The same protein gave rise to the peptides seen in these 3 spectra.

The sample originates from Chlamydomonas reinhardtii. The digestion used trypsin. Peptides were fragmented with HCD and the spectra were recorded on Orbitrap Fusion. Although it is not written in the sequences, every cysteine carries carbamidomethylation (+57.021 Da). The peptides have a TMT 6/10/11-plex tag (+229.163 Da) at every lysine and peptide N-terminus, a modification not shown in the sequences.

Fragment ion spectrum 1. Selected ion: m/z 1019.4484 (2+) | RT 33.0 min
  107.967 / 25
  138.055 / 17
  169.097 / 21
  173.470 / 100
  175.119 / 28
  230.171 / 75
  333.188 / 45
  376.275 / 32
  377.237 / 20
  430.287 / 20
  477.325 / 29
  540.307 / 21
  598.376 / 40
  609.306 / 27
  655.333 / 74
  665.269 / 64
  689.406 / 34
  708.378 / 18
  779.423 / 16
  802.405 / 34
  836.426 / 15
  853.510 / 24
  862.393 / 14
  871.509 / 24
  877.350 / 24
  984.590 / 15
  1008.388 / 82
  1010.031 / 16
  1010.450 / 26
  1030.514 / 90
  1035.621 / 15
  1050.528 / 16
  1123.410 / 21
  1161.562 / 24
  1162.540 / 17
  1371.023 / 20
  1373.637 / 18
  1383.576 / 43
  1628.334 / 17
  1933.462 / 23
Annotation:
| m/z | ion |
|---|---|
| 175.119 | y1 +R |
| 333.188 | y3 +AS |
| 665.269 | y6 +CGD |
| 877.350 | y8 +PD |
| 1008.388 | y9 +M |
| 1123.410 | y10 +D |
| 1383.576 | y12 +FL |
| 377.237 | b1 +F |
| 540.307 | b2 +Y |
| 655.333 | b3 +D |
| 802.405 | b4 +F |
| 1030.514 | b6 +LD |
| 1161.562 | b7 +M |
| 1373.637 | b9 +PD |
| 1010.450 | precursor-H2O^2 |
| 230.171 | cleaved tag |
Potential peptides:
  FYDFLDMPDCGDASR (confidence 0.99)

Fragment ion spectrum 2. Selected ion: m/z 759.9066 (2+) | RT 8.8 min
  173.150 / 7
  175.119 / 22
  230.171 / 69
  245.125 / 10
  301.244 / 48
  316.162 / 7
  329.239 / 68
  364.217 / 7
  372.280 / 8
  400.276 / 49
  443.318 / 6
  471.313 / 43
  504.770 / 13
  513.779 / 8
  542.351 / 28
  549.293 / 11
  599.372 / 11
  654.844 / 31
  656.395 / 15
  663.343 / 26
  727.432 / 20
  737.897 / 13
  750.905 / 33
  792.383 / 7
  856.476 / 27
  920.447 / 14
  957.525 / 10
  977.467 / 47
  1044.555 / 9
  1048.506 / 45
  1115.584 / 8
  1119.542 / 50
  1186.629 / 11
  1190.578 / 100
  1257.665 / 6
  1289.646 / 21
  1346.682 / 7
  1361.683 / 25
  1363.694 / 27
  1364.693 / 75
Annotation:
| m/z | ion |
|---|---|
| 175.119 | y1 +R |
| 663.343 | y7 |
| 792.383 | y8 +E |
| 920.447 | y10 +GA |
| 977.467 | y11 +G |
| 1048.506 | y12 +A |
| 1119.542 | y13 +A |
| 1190.578 | y14 +A |
| 329.239 | b1 +V |
| 400.276 | b2 +A |
| 471.313 | b3 +A |
| 542.351 | b4 +A |
| 599.372 | b5 +G |
| 656.395 | b6 +G |
| 727.432 | b7 +A |
| 856.476 | b8 +E |
| 957.525 | b9 +T |
| 1044.555 | b10 +S |
| 1115.584 | b11 +A |
| 1186.629 | b12 +A |
| 1257.665 | b13 +A |
| 245.125 | y2-NH3 |
| 316.162 | y3-NH3 |
| 301.244 | a1 |
| 372.280 | a2 |
| 443.318 | a3 |
| 750.905 | precursor-H2O^2 |
| 230.171 | cleaved tag |
Potential peptides:
  VAAAGGAETSAAASR (confidence 0.99)

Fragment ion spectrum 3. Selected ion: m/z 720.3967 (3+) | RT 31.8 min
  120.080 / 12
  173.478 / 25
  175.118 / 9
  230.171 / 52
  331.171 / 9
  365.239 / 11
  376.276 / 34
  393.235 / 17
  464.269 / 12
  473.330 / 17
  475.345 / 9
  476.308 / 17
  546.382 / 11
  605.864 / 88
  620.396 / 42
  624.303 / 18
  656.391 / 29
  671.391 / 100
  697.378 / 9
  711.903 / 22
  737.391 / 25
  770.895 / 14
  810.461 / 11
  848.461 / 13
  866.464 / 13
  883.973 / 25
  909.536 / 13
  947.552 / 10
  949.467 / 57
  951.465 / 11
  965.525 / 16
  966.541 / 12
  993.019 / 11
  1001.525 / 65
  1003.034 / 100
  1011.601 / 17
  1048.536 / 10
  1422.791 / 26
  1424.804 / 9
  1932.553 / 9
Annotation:
| m/z | ion |
|---|---|
| 376.276 | y1 +K |
| 620.396 | y3 +PF |
| 605.864 | y8^2 |
| 1422.791 | y10 +PD |
| 711.903 | y10^2 |
| 848.461 | y12^2 +CL |
| 883.973 | y13^2 +A |
| 393.235 | b1 +Y |
| 464.269 | b2 +A |
| 624.303 | b3 +C |
| 737.391 | b4 +L |
| 949.467 | b6 +PD |
| 1048.536 | b7 +V |
| 947.552 | y6-NH3 |
| 365.239 | a1 |
| 120.080 | Imm-F |
| 230.171 | cleaved tag |
Potential peptides:
  YACLPDVFSTRPFK (confidence 0.99)

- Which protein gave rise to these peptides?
  Pherophorin domain-containing protein (CHLRE_09g389050v5, A0A2K3DDN3).